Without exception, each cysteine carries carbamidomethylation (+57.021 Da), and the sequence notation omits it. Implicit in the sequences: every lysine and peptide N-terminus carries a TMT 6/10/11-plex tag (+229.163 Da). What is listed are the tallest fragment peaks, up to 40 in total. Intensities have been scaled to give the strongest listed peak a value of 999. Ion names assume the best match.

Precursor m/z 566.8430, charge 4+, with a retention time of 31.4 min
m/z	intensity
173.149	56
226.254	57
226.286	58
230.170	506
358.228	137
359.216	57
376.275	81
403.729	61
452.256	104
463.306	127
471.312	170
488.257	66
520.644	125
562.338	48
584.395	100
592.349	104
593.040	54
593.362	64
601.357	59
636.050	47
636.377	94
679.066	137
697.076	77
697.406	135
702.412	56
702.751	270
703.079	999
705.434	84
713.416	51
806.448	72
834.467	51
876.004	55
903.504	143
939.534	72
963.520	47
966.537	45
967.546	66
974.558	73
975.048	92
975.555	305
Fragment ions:
376.275 → y1
463.306 → y2
592.349 → y3
705.434 → y4
834.467 → y5
963.520 → y6
593.040 → y9³⁺
636.050 → y10³⁺
359.216 → b1
488.257 → b2
520.644 → b7³⁺
601.357 → b9³⁺
562.338 → parent-H2O⁴⁺
230.170 → tag ion
Rank 1: EEVKKEELESK
ID confidence: almost certain
Competing matches: none
Theoretical neutral mass: 2263.3447 Da; Precursor error: -0.8 ppm; Intensity explained: 29%; Measured neutral mass: 2263.343 Da; Stretches of unproven order: V3-K5

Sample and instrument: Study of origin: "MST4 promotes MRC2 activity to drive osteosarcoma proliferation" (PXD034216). Derived from Homo sapiens. Recorded for this sample: strain: SaOS-2; material: osteosarcoma cells; tmt mix: MST4 overexpression and empty vector control, three replicates each. Digestion was done with trypsin. Spectra were acquired by HCD fragmentation; the instrument was Orbitrap Fusion.